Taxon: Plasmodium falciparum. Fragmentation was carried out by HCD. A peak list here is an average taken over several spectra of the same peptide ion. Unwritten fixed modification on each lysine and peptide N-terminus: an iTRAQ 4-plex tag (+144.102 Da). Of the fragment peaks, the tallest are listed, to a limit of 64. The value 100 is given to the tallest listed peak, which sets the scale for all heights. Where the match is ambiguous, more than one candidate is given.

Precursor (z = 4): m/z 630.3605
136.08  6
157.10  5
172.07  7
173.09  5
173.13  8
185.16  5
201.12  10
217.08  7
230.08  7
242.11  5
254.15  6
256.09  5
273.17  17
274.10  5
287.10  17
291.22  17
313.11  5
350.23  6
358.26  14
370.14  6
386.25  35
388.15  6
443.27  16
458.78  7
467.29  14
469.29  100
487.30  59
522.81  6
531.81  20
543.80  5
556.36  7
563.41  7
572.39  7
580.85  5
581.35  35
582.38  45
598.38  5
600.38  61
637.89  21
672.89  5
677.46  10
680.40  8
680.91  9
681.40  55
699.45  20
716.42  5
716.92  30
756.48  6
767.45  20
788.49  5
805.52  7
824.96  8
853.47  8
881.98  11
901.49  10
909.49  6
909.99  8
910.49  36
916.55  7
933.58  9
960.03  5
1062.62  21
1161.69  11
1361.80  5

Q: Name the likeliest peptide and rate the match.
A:
1) GAITIVGGGDTASLVEQQNKK	0.99

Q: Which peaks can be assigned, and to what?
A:
mz,ion
469.29,b4-H2O
600.38,b5
487.30,b4
681.40,y9^2
582.38,b5-H2O
910.49,y15^2
386.25,b3
581.35,y7^2
716.92,y10^2
1062.62,y6
637.89,y8^2
531.81,y6^2
699.45,b6
767.45,y11^2
273.17,b2
287.10,int GGGD
291.22,y1
467.29,y5^2
358.26,a3
881.98,y14^2
1161.69,y7
901.49,y15-H2O^2
201.12,int SL
677.46,y3
933.58,y5
173.13,int SL-CO
824.96,y12^2
853.47,y13^2
172.07,int GGG
805.52,y4
217.08,int DT
563.41,y2
230.08,int GGD
572.39,a5
458.78,y5-NH3^2
916.55,y5-NH3
756.48,b7
522.81,y6-H2O^2
256.09,int GDT-H2O
672.89,y9-NH3^2
157.10,int VG
788.49,y4-NH3
960.03,y16^2
274.10,int GDT
173.09,int TA
1361.80,y9

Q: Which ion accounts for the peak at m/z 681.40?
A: The ion at m/z 681.40 is y9^2, corresponding to the last 9 residues (SLVEQQNKK), charge 2+.

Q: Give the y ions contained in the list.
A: y1, y2, y3, y4, y5, y6, y7, y8, y9, y10, y11, y12, y13, y14, y15 and y16.

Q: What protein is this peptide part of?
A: Phosphoglycerate kinase (PGK, P27362), residues 365 to 385.

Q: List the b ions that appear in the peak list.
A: b2, b3, b4, b5, b6 and b7.